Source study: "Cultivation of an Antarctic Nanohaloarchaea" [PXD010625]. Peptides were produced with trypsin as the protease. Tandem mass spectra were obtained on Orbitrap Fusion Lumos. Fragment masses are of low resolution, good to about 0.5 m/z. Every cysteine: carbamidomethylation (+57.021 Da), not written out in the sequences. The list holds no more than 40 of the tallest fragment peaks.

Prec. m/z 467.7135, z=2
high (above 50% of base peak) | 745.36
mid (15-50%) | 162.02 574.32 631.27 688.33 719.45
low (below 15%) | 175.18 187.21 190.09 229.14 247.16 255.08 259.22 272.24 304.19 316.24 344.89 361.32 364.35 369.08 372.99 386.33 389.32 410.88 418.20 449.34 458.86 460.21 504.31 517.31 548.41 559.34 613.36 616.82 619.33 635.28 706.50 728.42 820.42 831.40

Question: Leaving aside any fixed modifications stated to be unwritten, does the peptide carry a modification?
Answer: Yes. Mods: acetylation on the N-terminus.

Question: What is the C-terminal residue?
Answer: Arginine (R)

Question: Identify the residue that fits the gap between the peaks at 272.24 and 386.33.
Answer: The gap is 114.09, which matches asparagine (N), residue mass 114.04.

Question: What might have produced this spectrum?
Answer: [Acetyl]-FGGGGMNPR
Match confidence: 0.99
Alternatives: n/a

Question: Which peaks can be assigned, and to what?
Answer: y(8)+ at 745.36; y(6)+ at 631.27; y(7)+ at 688.33; a(1)+ at 162.02; y(5)+ at 574.32; y(3)+ at 386.33; precursor-H2O++ at 458.86; b(1)+ at 190.09; y(2)+ at 272.24; y(4)+ at 517.31; b(2)+ at 247.16; b(3)+ at 304.19; y(8)-NH3+ at 728.42; y(6)++ at 316.24; b(4)+ at 361.32; a(7)+ at 635.28; b(5)+ at 418.20; y(7)++ at 344.89; b(2)-H2O+ at 229.14; y(1)+ at 175.18; y(6)-H2O+ at 613.36; y(4)++ at 259.22

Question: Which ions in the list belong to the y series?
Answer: y1, y2, y3, y4, y5, y6, y7 and y8.

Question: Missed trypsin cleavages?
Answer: None were missed.

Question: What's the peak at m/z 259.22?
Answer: m/z: 259.22 | Ion: y(4)++ | Description: the last 4 residues (MNPR), charge 2+

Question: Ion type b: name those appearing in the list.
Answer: b1, b2, b3, b4 and b5.